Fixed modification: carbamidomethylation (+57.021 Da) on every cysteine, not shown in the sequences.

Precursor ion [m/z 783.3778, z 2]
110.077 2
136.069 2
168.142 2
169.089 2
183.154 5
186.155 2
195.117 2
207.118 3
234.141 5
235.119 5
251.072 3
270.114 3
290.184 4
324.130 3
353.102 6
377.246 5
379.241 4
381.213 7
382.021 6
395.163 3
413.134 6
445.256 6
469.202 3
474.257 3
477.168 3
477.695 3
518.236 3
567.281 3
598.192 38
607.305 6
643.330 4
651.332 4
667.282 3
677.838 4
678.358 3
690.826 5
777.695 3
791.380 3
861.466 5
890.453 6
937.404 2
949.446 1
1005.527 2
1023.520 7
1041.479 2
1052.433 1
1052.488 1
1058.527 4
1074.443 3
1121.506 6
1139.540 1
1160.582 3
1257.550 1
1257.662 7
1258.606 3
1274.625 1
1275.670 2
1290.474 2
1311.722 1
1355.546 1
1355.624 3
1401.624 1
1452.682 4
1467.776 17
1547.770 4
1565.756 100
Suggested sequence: LPPHPHS(+79.97)LPEFSK
How sure: 0.99
Modified residues: phosphorylation on S7 | Formula: C70H105N18O21P | Calculated mass: 1564.7439 Da | Mass error: -1.8 ppm | Matched intensity: 45% | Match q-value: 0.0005 | Measured neutral mass: 1564.741 Da
Matched peaks:
234.141: y2
290.184: b3-H2O
381.213: y3
445.256: b4
607.305: y5
677.838: y12-H3PO4++
861.466: b8-H3PO4
1023.520: y9-H3PO4
1121.506: y9
1160.582: y10-H3PO4
1257.662: y11-H3PO4
1355.624: y11
1401.624: b12-H2O
1452.682: y12
1565.756: parent

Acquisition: Conditions of this sample: organism: Physcomitrella patens. The digestion used trypsin. What were the spectra measured on? TripleTOF 5600.